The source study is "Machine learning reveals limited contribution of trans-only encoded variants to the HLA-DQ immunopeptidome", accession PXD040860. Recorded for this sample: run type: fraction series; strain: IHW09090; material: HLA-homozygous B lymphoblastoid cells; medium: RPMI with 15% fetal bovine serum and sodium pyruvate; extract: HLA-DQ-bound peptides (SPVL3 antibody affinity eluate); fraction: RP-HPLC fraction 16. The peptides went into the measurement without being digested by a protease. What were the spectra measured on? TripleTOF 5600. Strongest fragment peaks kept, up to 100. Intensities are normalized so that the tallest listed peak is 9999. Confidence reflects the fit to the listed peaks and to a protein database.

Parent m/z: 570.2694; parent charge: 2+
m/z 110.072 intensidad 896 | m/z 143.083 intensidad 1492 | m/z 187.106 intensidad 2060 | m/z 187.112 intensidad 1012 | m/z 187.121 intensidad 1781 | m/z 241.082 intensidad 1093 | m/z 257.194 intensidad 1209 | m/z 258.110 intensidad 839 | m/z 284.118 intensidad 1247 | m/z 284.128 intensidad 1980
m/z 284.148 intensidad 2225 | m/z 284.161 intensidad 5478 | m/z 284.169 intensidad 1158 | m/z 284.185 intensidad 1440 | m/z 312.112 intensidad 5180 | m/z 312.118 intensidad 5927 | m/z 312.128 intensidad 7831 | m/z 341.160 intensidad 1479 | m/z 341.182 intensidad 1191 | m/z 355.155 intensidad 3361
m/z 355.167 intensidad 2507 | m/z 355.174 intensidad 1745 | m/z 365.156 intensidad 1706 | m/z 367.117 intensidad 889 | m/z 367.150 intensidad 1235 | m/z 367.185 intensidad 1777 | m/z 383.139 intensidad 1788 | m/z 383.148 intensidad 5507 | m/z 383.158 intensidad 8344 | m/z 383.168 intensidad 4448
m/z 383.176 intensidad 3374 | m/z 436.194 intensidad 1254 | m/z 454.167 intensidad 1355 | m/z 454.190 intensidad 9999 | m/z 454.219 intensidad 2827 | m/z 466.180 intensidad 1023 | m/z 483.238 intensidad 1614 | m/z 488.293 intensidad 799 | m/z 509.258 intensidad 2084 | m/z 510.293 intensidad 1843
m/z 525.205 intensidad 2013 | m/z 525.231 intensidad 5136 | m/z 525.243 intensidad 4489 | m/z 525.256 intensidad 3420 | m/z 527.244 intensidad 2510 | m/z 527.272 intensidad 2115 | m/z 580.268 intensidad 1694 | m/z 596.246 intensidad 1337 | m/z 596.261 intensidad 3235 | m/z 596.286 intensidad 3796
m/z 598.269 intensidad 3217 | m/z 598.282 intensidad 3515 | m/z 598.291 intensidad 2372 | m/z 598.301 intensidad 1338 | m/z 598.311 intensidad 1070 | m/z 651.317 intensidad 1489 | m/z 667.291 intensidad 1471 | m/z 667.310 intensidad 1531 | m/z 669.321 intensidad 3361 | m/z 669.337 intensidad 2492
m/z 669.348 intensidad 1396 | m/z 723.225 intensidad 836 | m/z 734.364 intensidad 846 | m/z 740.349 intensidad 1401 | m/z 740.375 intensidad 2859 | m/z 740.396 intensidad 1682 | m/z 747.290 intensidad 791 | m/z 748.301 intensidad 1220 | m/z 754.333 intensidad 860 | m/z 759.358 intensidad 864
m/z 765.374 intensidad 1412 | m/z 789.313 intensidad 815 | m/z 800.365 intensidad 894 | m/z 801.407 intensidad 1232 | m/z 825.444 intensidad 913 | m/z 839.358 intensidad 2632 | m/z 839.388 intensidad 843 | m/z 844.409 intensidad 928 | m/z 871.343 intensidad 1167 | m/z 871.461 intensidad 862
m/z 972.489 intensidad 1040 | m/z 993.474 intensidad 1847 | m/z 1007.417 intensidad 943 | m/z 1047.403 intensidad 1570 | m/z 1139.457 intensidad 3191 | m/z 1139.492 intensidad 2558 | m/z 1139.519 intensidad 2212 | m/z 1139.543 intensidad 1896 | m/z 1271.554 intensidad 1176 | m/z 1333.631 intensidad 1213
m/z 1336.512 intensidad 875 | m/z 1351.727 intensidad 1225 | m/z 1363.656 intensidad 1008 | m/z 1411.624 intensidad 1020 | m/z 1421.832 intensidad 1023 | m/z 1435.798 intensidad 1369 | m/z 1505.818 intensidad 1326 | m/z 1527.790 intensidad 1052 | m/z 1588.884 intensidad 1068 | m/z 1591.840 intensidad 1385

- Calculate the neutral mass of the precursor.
  1138.524 Da. Working: subtract the proton mass 1.00728 from the m/z, then multiply by 2.

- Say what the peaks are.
  y2 = 187.11, y3 = 284.16, y4 = 341.18, y6 = 527.24, y7 = 598.28, y8 = 669.32, y9 = 740.35, b2 = 258.11, y7-H2O = 580.27, y8-H2O = 651.32, y12-H2O = 993.47, b2-NH3 = 241.08, b3-NH3 = 312.12, b4-NH3 = 383.16, b5-NH3 = 454.19, b6-NH3 = 525.23, b7-NH3 = 596.26, b8-NH3 = 667.31, b10-NH3 = 839.36

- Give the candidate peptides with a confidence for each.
  QEAAAAAADGPPA
Match probability: 99%
Other candidates: none

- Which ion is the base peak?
  The identity of the m/z 454.190 peak is b5-NH3: the first 5 residues (QEAAA), charge 1+ after loss of ammonia.

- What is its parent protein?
  Thioredoxin domain-containing protein 5 (TXNDC5, Q8NBS9), residues 39 to 51.

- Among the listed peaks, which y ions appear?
  y2, y3, y4, y6, y7, y8 and y9.